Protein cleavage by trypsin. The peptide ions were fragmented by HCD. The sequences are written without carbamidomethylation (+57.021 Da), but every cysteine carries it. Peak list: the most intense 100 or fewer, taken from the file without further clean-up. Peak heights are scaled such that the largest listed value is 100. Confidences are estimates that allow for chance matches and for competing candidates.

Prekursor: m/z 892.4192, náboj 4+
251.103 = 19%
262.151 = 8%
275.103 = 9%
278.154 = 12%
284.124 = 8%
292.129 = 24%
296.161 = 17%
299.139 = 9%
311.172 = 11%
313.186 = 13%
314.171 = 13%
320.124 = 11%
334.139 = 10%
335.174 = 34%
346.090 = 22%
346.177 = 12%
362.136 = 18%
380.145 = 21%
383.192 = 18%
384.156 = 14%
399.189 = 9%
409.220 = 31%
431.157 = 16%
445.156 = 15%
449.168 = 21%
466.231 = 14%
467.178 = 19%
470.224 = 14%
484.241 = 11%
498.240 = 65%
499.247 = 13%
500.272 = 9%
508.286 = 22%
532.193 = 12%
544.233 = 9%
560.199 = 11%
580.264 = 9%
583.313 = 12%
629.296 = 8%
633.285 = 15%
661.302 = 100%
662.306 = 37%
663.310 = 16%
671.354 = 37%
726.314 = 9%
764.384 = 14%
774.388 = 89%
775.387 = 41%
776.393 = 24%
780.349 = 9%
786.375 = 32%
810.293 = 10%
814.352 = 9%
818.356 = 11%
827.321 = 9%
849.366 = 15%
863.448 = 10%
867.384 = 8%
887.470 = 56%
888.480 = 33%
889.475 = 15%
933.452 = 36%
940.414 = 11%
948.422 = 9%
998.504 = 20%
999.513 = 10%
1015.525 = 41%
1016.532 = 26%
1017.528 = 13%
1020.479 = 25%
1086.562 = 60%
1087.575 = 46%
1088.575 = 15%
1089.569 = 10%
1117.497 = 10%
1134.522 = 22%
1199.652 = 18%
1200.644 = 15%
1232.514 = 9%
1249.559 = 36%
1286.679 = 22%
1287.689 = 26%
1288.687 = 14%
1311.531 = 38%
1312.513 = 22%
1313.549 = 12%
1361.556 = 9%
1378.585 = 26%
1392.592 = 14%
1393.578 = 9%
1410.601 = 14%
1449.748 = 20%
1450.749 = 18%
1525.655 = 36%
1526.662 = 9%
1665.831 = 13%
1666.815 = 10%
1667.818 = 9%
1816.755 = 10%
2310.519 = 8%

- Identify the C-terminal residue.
  K, lysine.

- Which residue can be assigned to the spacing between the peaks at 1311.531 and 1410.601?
  That is a gap of 99.070, so it matches valine (V) (residue mass 99.068).

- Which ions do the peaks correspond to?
  251.103 (internal SY) | 278.154 (y2) | 296.161 (b3-H2O) | 313.186 (internal LAQ) | 314.171 (b3) | 335.174 (y3) | 346.090 (internal DDD) | 362.136 (internal TYD-H2O) | 380.145 (internal TYD) | 383.192 (b4-H2O) | 384.156 (internal YYG) | 445.156 (internal VDDD) | 467.178 (internal STYD) | 484.241 (b5-H2O) | 498.240 (y4) | 499.247 (y4 M+1) | 661.302 (y5) | 662.306 (y5 M+1) | 663.310 (y5 M+2) | 774.388 (y6) | 775.387 (y6 M+1) | 776.393 (y6 M+2) | 780.349 (b7) | 849.366 (b8-H2O) | 867.384 (b8) | 887.470 (y7) | 888.480 (y7 M+1) | 948.422 (b9-H2O) | 998.504 (y8-NH3) | 999.513 (y8-NH3 M+1) | 1015.525 (y8) | 1016.532 (y8 M+1) | 1017.528 (y8 M+2) | 1086.562 (y9) | 1199.652 (y10) | 1286.679 (y11) | 1287.689 (y11 M+1) | 1288.687 (y11 M+2) | 1311.531 (b12) | 1392.592 (b13-H2O) | 1410.601 (b13) | 1449.748 (y12) | 1450.749 (y12 M+1) | 1665.831 (y14)

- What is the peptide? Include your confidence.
  1) EALSTYDSVDDDVLQSYSEYSLAQLIYYGMK (0.99)

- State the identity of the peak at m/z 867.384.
  The identity of the m/z 867.384 peak is b8: the first 8 residues (EALSTYDS), charge 1+.

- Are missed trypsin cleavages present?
  No, none.

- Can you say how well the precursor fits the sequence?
  The deviation from the calculated m/z of 892.4156 is +4.0 ppm.

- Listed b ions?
  b3, b7, b8, b12 and b13.